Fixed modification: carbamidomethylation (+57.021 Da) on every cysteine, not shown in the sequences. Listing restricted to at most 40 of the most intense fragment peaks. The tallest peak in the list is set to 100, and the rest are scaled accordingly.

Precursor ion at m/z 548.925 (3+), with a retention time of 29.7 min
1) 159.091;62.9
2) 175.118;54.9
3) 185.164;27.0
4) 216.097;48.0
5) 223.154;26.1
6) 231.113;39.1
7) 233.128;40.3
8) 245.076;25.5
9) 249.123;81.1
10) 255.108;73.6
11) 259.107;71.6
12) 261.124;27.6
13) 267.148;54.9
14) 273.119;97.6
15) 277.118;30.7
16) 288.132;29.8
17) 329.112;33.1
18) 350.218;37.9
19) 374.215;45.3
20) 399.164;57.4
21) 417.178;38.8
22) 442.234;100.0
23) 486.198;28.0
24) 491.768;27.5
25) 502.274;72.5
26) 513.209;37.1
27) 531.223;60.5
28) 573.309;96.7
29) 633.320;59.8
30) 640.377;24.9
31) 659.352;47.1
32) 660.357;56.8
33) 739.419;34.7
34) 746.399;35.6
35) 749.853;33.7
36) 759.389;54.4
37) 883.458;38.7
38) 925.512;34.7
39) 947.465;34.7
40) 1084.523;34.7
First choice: FFEHHSTWAQAQR
Estimated confidence: 99%
Alternative assignments: none in contention
Modified residues: none
Calculated monoisotopic mass: 1643.7593 Da
Share of listed intensity explained: 27%
Protein: C-type mannose receptor 2 (MRC2, Q9UBG0)
Position in protein: 839-851
Organism: Homo sapiens
Residues the ladder does not order: F1-H4, S6-T7, A11-Q12
Fragment matches: y1 175.118, y3 374.215, y4 502.274, y5 573.309, y6 759.389, y8 947.465, y9 1084.523, a2 267.148, imm. W 159.091

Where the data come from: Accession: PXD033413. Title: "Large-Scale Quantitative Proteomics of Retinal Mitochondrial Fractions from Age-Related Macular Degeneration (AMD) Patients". This one is from Homo sapiens. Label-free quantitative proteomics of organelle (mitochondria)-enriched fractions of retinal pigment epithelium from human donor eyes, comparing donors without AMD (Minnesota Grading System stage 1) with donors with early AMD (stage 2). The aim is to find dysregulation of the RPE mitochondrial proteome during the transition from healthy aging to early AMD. Conditions of this sample: material: retinal pigment epithelium, organelle-enriched fraction; clinical group: no AMD (Minnesota Grading System stage 1). Proteins were subjected to digestion with trypsin. MS used: Orbitrap Fusion Lumos.